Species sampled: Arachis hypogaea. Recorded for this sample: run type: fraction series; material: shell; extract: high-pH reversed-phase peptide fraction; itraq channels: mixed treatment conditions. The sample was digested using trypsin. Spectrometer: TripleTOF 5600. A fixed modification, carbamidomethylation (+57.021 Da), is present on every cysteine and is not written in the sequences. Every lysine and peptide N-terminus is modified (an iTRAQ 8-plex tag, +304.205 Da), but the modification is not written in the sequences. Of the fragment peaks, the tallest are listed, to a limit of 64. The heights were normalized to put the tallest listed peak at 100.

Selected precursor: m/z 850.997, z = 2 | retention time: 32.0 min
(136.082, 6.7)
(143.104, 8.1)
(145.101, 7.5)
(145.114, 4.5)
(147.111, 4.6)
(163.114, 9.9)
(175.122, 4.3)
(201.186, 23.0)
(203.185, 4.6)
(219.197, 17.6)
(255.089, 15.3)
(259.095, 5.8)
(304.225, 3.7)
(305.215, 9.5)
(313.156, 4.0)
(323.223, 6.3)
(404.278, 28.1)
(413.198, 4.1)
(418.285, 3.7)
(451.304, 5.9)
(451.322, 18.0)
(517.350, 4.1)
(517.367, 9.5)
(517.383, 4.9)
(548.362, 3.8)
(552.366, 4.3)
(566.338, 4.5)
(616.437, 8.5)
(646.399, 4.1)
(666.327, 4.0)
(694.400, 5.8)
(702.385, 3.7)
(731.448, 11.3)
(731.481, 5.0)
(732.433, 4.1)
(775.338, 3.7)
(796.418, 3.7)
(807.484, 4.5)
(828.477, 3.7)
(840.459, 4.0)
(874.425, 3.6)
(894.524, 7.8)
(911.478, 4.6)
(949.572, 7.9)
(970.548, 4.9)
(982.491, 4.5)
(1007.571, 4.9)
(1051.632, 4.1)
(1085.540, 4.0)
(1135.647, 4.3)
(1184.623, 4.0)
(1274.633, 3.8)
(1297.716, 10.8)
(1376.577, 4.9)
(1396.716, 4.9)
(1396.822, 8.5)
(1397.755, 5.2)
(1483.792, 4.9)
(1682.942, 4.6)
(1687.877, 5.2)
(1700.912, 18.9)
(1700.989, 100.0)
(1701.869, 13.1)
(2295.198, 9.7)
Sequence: VLVDYLQDK
How sure: 99%
Modified residues: only the fixed ones
Elemental formula: C64[13C]14H129N17[15N]2O22
Calculated monoisotopic mass: 1699.9970 Da
Intensity explained: 41%
Cleavages seen: 8 of 8
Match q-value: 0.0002
Order not shown by the fragments: none
Ion assignments:
(136.082, 6.7) [?]
(143.104, 8.1) [?]
(145.101, 7.5) [?]
(145.114, 4.5) [?]
(147.111, 4.6) [?]
(163.114, 9.9) [?]
(175.122, 4.3) [?]
(201.186, 23.0) [?]
(203.185, 4.6) [?]
(219.197, 17.6) [?]
(255.089, 15.3) [?]
(259.095, 5.8) [?]
(304.225, 3.7) [?]
(305.215, 9.5) [?]
(313.156, 4.0) [?]
(323.223, 6.3) [?]
(404.278, 28.1) [b1]
(413.198, 4.1) [?]
(418.285, 3.7) [?]
(451.304, 5.9) [?]
(451.322, 18.0) [y1]
(517.350, 4.1) [?]
(517.367, 9.5) [b2]
(517.383, 4.9) [?]
(548.362, 3.8) [?]
(552.366, 4.3) [?]
(566.338, 4.5) [y2]
(616.437, 8.5) [b3]
(646.399, 4.1) [?]
(666.327, 4.0) [?]
(694.400, 5.8) [y3]
(702.385, 3.7) [?]
(731.448, 11.3) [b4]
(731.481, 5.0) [?]
(732.433, 4.1) [?]
(775.338, 3.7) [?]
(796.418, 3.7) [?]
(807.484, 4.5) [y4]
(828.477, 3.7) [?]
(840.459, 4.0) [?]
(874.425, 3.6) [?]
(894.524, 7.8) [b5]
(911.478, 4.6) [?]
(949.572, 7.9) [?]
(970.548, 4.9) [y5]
(982.491, 4.5) [?]
(1007.571, 4.9) [?]
(1051.632, 4.1) [?]
(1085.540, 4.0) [?]
(1135.647, 4.3) [b7]
(1184.623, 4.0) [y7]
(1274.633, 3.8) [?]
(1297.716, 10.8) [y8]
(1376.577, 4.9) [?]
(1396.716, 4.9) [?]
(1396.822, 8.5) [?]
(1397.755, 5.2) [?]
(1483.792, 4.9) [?]
(1682.942, 4.6) [?]
(1687.877, 5.2) [?]
(1700.912, 18.9) [?]
(1700.989, 100.0) [parent]
(1701.869, 13.1) [?]
(2295.198, 9.7) [?]